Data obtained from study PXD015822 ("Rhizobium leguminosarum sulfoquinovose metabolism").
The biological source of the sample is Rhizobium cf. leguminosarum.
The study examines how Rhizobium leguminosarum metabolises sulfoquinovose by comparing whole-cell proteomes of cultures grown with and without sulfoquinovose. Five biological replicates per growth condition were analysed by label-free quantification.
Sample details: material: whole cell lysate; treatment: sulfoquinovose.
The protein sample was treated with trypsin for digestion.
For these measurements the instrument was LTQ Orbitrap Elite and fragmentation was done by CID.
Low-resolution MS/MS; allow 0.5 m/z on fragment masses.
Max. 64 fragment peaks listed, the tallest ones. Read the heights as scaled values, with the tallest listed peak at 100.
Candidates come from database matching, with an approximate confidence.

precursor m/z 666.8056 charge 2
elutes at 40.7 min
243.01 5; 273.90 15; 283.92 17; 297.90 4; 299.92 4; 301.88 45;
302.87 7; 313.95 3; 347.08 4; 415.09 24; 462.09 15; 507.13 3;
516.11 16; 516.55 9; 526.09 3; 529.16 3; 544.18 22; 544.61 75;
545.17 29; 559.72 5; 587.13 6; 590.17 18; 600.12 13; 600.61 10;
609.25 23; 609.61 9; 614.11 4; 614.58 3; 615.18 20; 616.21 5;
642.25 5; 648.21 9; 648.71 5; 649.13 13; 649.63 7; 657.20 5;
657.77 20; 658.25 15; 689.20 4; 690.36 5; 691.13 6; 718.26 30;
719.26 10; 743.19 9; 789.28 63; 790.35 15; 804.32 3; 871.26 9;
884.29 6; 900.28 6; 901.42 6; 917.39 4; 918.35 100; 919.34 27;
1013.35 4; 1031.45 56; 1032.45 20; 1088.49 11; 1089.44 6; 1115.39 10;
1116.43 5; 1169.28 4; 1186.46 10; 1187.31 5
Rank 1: DWIEAQQDEAK
Conf.: 99%
Also possible: none
Mods: none; Formula: C57H85N15O22; Calculated mass: 1331.5994 Da; Precursor error: -2.0 ppm; Backbone bonds with an ion: 10 of 10; Measured neutral mass: 1331.597 Da
Identified fragments: [(918.35, "y8"), (789.28, "y7"), (1031.45, "y9"), (301.88, "b2"), (718.26, "y6"), (919.34, "y8 13C"), (415.09, "b3"), (609.25, "y10^2"), (544.18, "b4"), (657.77, "p-H2O^2"), (615.18, "b5"), (1032.45, "y9 13C"), (590.17, "y5"), (283.92, "b2-H2O"), (516.11, "a4 or y9^2"), (790.35, "y7 13C"), (273.90, "a2"), (462.09, "y4"), (1186.46, "b10"), (1115.39, "b9"), (719.26, "y6 13C"), (743.19, "b6"), (871.26, "b7"), (900.28, "y8-H2O"), (1187.31, "b10 13C"), (616.21, "b5 13C"), (1116.43, "b9 13C"), (347.08, "y3"), (1013.35, "y9-H2O"), (526.09, "b4-H2O")]